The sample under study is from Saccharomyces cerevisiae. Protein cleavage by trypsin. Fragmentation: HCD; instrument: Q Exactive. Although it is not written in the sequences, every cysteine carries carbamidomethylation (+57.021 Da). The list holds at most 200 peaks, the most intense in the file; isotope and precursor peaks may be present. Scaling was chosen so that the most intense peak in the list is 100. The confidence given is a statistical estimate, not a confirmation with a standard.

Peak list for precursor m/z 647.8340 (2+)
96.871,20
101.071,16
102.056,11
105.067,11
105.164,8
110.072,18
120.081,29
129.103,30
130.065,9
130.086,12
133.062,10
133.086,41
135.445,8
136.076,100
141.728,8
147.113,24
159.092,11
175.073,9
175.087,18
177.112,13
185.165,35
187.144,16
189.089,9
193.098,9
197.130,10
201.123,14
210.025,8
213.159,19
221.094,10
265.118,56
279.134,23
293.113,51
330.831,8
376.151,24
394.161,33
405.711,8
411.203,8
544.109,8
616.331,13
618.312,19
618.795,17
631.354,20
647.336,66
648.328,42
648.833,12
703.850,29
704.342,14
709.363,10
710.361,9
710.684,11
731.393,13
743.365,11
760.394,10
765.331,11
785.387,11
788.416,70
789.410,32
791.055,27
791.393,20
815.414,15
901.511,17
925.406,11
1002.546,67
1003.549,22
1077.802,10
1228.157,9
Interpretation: YETLGLDDLQK
ID confidence: 99%
Next best: none close
Elemental formula: C57H91N13O21
Mass error: +6.3 ppm
Share of listed intensity explained: 40%
Backbone bonds with an ion: 6 of 10
Observed mass: 1293.653 Da
Assignments: Q immonium = 101.071, E immonium = 102.056, y1-H2O = 129.103, y1-NH3 = 130.086, Y immonium = 136.076, y1 = 147.113, a2 = 265.118, b2 = 293.113, b3-H2O = 376.151, b3 = 394.161, y5 = 618.312, y6 = 731.393, y7 = 788.416, y9 = 1002.546, y9 M+1 = 1003.549